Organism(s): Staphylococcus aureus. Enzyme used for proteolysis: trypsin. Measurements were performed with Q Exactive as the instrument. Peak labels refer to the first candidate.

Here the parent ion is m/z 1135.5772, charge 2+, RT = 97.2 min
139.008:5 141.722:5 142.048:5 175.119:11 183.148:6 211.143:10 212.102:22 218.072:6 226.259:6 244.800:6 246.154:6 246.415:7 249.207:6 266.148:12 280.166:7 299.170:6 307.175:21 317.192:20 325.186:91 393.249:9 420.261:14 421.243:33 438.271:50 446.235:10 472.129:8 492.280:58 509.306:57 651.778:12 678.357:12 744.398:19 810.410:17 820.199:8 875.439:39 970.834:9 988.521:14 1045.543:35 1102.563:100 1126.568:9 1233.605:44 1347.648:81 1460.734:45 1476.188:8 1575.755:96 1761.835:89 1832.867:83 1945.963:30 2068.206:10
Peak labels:
y1 +R 175.119
y2 +A 246.154
y3 +A 317.192
y4 +E 446.235
y7 +NAL 744.398
y8 +M 875.439
y9 +L 988.521
y10 +G 1045.543
y11 +G 1102.563
y12 +M 1233.605
y13 +N 1347.648
y14 +L 1460.734
y15 +D 1575.755
y16 +W 1761.835
y17 +A 1832.867
y18 +L 1945.963
b2 +NP 212.102
b3 +I 325.186
b4 +L 438.271
b5 +A 509.306
b7 +WD 810.410
b3-H2O 307.175
b4-H2O 420.261
b4-NH3 421.243
b5-NH3 492.280
b6-NH3 678.357
precursor-H2O^2 1126.568
internal-PI-CO 183.148
internal-PI 211.143
internal-NAL 299.170
Best hit: NPILAWDLNMGGLMNALEAAR (99%)
Mods: none
Elemental formula: C99H160N28O29S2
Calculated monoisotopic mass: 2269.1347 Da
Precursor mass error: +2.2 ppm
Share of listed intensity explained: 90%
Cleavages seen: 17 of 20
Protein match: Uncharacterized epimerase/dehydratase SAV0553 (SAV0553, Q99W56)
Residues: 86-106
Taxon: Staphylococcus aureus
Neutral mass: 2269.140 Da
Order not shown by the fragments: N1-P2, N15-L17